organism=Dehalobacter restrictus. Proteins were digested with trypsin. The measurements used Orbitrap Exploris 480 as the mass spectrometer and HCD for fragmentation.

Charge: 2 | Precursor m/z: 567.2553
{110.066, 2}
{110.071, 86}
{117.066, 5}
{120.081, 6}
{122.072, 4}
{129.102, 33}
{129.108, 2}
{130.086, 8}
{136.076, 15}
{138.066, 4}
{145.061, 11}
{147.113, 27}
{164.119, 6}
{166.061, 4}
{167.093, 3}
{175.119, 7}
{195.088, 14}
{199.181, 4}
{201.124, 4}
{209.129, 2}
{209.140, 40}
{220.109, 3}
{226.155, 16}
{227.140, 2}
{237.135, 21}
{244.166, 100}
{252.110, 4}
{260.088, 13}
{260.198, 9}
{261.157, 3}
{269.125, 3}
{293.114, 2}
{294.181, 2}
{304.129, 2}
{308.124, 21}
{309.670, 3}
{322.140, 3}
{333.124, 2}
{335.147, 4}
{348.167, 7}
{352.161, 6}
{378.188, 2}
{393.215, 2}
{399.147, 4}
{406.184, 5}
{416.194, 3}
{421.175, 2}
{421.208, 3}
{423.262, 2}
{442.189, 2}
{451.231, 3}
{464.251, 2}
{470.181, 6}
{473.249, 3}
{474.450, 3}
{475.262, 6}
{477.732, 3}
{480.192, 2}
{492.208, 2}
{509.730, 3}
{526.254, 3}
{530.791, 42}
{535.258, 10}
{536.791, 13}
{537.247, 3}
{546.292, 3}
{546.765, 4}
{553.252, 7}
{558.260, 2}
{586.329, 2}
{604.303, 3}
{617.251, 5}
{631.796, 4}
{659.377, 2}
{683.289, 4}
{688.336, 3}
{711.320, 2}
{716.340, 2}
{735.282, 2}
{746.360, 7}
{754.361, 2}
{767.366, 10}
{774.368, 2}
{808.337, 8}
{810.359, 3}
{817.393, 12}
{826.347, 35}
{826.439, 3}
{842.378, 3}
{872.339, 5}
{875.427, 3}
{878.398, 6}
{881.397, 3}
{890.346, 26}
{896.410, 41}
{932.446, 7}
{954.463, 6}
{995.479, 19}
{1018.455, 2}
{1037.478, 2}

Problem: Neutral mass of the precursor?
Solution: The value is 1132.496 Da, the product of (m/z − 1.00728) and 2.

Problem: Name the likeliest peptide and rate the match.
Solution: {"HGGM(+15.99)AFGTDPK": "confident"}

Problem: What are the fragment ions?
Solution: y(1)+ +K (147.11), y(2)+ +P (244.17), b(2)+ +HG (195.09), b(3)+ +G (252.11), b(4)+ +M(+15.99) (399.15), b(5)+ +A (470.18), b(6)+ +F (617.25), b(9)+ +GTD (890.35), y(1)-H2O+ (129.10), y(1)-NH3+ (130.09), y(2)-H2O+ (226.16), y(2)-NH3+ (227.14), y(9)-CH4SO+ (875.43), y(10)-CH4SO+ (932.45), b(4)-CH4SO+ (335.15), b(5)-CH4SO+ (406.18), b(6)-CH4SO+ (553.25), b(8)-CH4SO+ (711.32), b(9)-CH4SO+ (826.35), b(9)-H2O+ (872.34), a(2)+ (167.09), a(5)+ (442.19), precursor-CH4SO++ (535.26), int(GGM(+15.99)A) (333.12), int(FGTD) (421.18), imm. H (110.07), imm. F (120.08)

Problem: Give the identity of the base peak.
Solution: The ion y(2)+ accounts for m/z 244.166: the last 2 residues (PK), charge 1+.

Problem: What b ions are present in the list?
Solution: b2, b3, b4, b5, b6 and b9.

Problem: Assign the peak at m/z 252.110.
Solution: The peak at m/z 252.110 belongs to b(3)+, i.e. the first 3 residues (HGG), charge 1+.

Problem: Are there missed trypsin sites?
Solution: It has none.